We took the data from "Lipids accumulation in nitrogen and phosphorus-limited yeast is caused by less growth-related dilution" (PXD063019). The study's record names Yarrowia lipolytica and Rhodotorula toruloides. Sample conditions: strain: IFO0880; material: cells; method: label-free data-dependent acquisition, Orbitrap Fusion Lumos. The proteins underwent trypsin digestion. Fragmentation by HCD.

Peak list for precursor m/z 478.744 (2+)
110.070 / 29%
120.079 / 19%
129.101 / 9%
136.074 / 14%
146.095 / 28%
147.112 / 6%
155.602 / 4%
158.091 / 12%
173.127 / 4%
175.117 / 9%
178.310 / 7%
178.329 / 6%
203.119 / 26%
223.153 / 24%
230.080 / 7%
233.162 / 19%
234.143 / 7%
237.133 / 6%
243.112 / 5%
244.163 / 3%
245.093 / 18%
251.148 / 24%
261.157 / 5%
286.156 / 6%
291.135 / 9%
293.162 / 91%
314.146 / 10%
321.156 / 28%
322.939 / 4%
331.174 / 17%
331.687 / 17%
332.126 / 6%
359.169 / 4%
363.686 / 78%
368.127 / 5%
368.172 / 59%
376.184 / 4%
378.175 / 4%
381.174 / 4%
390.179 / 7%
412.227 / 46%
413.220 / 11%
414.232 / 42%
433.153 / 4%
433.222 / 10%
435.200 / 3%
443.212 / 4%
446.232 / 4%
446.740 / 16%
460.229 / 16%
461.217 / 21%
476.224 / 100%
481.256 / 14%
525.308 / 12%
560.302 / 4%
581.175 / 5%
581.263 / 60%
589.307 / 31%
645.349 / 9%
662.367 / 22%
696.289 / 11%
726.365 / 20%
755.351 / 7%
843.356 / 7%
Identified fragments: 175.12 = y1 | 476.22 = y4 | 589.31 = y5 | 726.37 = y6 | 363.69 = y6(2+) | 413.22 = y7(2+) | 368.17 = b3 | 481.26 = b4 | 158.09 = y1-17 | 412.23 = y4-64 | 525.31 = y5-64 | 662.37 = y6-64 | 331.69 = y6-64(2+) | 560.30 = b5-18 | 203.12 = a2 | 446.74 = precursor-64(2+) | 110.07 = imm(H)
Peptide: MVHIPM(ox)GR
Posterior probability: 98%
Competing matches: none found
Mods: oxidation on M6; Intensity explained: 45%; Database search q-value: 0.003; Neutral mass: 955.473 Da; Order not fixed by the main ion series: P5-G7